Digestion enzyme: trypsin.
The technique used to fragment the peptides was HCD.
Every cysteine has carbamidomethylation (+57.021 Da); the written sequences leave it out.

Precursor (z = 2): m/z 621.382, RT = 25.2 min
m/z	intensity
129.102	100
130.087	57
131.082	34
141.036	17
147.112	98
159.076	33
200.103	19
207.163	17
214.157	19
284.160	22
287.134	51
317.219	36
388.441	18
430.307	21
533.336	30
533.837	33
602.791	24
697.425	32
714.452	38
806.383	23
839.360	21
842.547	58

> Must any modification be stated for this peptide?
No.

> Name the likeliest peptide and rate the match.
1. SAQLKQGVLGIK 99%

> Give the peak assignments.
129.102,y1-H2O
130.087,y1-NH3
131.082,a2
147.112,y1
159.076,b2
200.103,int. AQ
287.134,b3
317.219,y3
430.307,y4
533.837,y10-NH3 2+
697.425,y7-NH3
714.452,y7
842.547,y8